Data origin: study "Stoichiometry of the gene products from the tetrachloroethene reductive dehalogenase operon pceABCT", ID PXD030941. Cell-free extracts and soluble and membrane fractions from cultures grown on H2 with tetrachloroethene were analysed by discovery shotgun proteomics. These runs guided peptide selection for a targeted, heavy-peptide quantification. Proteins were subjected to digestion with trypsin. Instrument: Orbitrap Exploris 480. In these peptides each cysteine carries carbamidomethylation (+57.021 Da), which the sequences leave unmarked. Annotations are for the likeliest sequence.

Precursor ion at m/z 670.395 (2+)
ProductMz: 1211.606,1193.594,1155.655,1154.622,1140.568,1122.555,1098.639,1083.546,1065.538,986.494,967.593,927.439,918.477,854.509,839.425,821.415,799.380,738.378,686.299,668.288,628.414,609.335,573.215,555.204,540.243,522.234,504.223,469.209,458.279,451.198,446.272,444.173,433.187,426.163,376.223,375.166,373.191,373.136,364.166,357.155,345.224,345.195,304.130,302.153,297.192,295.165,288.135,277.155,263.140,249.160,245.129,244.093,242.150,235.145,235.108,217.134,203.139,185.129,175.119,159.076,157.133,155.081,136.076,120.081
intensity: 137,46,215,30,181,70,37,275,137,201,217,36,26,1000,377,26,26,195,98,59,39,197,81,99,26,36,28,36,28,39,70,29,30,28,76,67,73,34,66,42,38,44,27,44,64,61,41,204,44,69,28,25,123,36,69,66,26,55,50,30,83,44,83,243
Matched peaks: 157.13: a2+, 175.12: y1+, 185.13: b2+, 242.15: b3+, 302.15: internal LGM, 345.20: a4+, 373.19: b4+, 628.41: y5+, 854.51: y7+, 967.59: y8+, 1098.64: y9+, 1155.66: y10+
Candidate peptides:
#1 ALGMLPEQLIVR (confidence 99%)
PTMs: none
Chemical formula: C60H106N16O16S
Intensity explained: 32%
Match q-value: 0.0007
Order not fixed by the main ion series: A1-L2, P6-E7, Q8-V11